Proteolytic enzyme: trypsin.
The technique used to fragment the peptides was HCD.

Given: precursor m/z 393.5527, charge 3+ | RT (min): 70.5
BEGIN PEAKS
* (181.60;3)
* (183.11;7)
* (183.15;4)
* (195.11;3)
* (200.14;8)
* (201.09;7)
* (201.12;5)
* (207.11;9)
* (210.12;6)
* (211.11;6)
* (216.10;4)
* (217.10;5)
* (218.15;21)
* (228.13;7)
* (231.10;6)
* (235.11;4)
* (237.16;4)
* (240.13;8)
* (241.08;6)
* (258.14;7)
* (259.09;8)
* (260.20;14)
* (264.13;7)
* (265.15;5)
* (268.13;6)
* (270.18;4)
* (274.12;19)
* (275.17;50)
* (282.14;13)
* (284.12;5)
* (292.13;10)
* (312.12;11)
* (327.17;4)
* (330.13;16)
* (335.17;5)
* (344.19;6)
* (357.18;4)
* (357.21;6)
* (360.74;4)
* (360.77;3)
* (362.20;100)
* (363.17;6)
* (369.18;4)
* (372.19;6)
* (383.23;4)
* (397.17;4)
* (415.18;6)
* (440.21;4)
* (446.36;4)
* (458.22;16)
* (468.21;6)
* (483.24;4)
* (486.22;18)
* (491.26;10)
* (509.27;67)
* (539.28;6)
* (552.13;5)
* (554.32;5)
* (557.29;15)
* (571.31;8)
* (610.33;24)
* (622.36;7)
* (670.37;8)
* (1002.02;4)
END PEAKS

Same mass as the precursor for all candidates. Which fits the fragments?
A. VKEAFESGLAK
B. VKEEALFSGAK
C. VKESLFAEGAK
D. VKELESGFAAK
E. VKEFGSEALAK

Option B. Matched b and y ions by option: 2 for A, 9 for B, 3 for C, 2 for D and 2 for E.

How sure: confident, 99%
Ions assigned:
181.60: y4^2
200.14: y2-18
201.09: internal EA
201.12: y2-17
207.11: internal FS-28
216.10: internal SGA
217.10: internal FS-18
218.15: y2
231.10: internal EE-28
235.11: internal FS
241.08: internal EE-18
258.14: y3-17
259.09: internal EE
274.12: internal FSG-18
275.17: y3
292.13: internal FSG
312.12: internal EEA-18
330.13: internal EEA
344.19: y4-18
357.21: b3
362.20: y4
363.17: internal FSGA
458.22: internal KEEA
491.26: y5-18
509.27: y5
539.28: b5-18
557.29: b5
622.36: y6
670.37: b6